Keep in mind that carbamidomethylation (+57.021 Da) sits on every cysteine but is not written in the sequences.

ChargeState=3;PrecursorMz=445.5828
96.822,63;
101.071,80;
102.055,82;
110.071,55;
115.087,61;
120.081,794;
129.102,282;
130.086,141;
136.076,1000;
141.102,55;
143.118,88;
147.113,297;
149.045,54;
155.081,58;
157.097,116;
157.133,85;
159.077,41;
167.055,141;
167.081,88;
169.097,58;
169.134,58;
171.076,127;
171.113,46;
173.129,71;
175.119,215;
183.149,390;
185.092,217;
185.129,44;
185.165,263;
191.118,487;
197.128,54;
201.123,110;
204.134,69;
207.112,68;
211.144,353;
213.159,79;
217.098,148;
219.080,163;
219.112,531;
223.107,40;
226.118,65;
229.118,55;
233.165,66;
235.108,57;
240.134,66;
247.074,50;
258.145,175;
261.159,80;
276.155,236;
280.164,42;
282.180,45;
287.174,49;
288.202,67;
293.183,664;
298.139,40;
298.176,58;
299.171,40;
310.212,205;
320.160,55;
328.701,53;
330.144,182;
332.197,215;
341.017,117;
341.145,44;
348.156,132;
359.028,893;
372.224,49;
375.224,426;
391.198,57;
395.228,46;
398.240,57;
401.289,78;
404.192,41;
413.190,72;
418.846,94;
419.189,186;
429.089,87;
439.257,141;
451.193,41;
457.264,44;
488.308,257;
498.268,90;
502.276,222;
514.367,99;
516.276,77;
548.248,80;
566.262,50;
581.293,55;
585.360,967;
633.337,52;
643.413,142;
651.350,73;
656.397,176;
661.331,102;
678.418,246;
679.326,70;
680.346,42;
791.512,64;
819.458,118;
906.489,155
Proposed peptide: AFLPSYAPIVEK
Confidence in the match: 0.99
PTMs: none; Formula: C65H99N13O17; Calculated monoisotopic mass: 1333.7282 Da; Error: -1.2 ppm; Intensity explained: 68%; Cleavages seen: 10 of 11; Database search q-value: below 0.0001; Observed mass: 1333.727 Da
Peaks accounted for:
- 102.055: E immonium
- 120.081: F immonium
- 129.102: y1-H2O+
- 130.086: y1-NH3+
- 136.076: Y immonium
- 141.102: int AP-CO
- 147.113: y1+
- 157.097: int PS-CO
- 167.081: int PS-H2O
- 169.097: int AP
- 183.149: int LP-CO
- 185.092: int PS
- 185.165: int IV-CO
- 191.118: a2+
- 201.123: int VE-CO
- 207.112: int YA-CO
- 211.144: int LP
- 213.159: int IV
- 219.112: b2+
- 229.118: int VE
- 233.165: int FL-CO
- 235.108: int YA
- 258.145: y2-H2O+
- 261.159: int FL
- 276.155: y2+
- 280.164: int LPS-H2O
- 282.180: int API
- 293.183: y5++
- 298.176: int LPS
- 310.212: int PIV
- 328.701: y6++
- 330.144: int PSY-H2O
- 332.197: b3+
- 348.156: int PSY
- 375.224: y3+
- 419.189: int PSYA
- 439.257: int PIVE
- 488.308: y4+
- 498.268: b5-H2O+
- 502.276: y9++
- 516.276: b5+
- 585.360: y5+
- 656.397: y6+
- 661.331: b6-H2O+
- 819.458: y7+
- 906.489: y8+

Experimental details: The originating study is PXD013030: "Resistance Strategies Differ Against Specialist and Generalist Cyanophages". The sample: organism: Synechococcus; treatment: cyanophage infection. Proteolysis: trypsin. Data were collected with HCD fragmentation on Q Exactive.